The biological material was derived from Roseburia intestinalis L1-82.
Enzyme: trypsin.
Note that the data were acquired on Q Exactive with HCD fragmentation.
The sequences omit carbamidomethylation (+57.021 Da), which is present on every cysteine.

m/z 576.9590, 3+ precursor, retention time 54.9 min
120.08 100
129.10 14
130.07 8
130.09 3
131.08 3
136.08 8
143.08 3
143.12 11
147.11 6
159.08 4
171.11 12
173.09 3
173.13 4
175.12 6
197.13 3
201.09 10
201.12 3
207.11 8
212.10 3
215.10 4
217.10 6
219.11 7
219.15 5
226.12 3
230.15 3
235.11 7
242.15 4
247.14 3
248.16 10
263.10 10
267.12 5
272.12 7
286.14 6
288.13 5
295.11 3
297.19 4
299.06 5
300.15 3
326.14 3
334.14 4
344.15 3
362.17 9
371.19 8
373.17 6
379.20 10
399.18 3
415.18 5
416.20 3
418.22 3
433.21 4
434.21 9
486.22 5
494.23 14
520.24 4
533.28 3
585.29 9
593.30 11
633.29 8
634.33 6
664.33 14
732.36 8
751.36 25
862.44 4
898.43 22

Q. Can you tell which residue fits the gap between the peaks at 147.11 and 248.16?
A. A difference of 101.05 is observed; it matches threonine (T), residue mass 101.05.

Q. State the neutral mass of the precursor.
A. The value is 1727.855 Da, the product of (m/z − 1.00728) and 3.

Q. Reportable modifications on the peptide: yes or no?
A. The answer is no.

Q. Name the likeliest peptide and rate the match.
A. VAAEVDFVFSAVDMTK
Probability: 99%
Alternatives: -

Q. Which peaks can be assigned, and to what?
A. 120.08 = Imm-F, 129.10 = y1-H2O, 130.09 = y1-NH3, 131.08 = internal SA-CO, 143.08 = internal AA, 143.12 = a2, 147.11 = y1, 159.08 = internal SA, 171.11 = b2, 173.09 = internal AE-CO, 201.09 = internal AE, 207.11 = internal FS-CO, 215.10 = internal VD, 217.10 = internal FS-H2O, 219.15 = internal FV-CO, 230.15 = y2-H2O, 235.11 = internal FS, 242.15 = b3, 247.14 = internal FV, 248.16 = y2, 263.10 = internal DF, 272.12 = internal AAE, 286.14 = internal AVD, 300.15 = internal AEV, 326.14 = internal EVD-H2O, 344.15 = internal EVD, 362.17 = y3-NH3, 371.19 = b4, 373.17 = internal SAVD, 379.20 = y3, 415.18 = internal AEVD, 494.23 = y4, 585.29 = b6, 593.30 = y5, 664.33 = y6, 732.36 = b7, 751.36 = y7, 898.43 = y8

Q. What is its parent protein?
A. Aspartate-semialdehyde dehydrogenase (asd, C7GFF4), residues 78 to 93.